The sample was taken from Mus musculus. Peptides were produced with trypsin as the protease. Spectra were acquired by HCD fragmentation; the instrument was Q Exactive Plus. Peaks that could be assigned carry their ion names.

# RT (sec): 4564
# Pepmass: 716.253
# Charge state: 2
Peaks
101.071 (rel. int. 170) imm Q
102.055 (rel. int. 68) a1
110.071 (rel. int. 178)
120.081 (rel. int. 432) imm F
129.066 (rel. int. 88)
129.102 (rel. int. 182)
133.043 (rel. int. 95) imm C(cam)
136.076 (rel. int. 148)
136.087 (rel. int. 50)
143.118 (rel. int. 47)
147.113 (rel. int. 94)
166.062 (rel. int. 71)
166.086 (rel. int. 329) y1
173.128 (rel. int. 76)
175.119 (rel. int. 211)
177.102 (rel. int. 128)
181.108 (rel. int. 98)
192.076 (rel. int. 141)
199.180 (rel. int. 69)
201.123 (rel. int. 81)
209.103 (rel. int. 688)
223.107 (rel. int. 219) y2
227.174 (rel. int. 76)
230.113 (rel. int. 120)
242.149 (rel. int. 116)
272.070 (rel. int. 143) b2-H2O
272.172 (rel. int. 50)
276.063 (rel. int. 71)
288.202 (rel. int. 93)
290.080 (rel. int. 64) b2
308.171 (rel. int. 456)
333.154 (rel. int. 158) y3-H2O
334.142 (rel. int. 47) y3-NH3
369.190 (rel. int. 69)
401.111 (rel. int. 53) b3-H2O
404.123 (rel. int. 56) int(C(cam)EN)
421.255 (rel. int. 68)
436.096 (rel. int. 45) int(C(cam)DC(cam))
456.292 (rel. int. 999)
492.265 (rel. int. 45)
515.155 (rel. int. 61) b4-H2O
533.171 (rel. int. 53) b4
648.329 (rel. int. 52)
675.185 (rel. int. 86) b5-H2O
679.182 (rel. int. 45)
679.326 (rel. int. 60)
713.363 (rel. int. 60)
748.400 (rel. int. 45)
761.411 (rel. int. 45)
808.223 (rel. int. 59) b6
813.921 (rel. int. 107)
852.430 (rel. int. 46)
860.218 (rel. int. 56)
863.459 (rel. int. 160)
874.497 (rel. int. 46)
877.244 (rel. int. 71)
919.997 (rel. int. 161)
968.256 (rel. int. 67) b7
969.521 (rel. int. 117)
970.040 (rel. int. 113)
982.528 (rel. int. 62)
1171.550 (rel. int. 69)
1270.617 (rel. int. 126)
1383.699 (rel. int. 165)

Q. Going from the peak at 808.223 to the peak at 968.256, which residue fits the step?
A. The two peaks differ by 160.033; this matches cysteine (C) with carbamidomethylation, residue mass 160.031.

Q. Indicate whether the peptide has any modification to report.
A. Yes. The peptide carries the following: carbamidomethylation on C2, carbamidomethylation on C5 and carbamidomethylation on C7.

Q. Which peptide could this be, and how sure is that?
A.
1) EC(cam)ENC(cam)DC(cam)LQGF (prob. 0.99)

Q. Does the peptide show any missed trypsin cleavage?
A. No missed cleavages.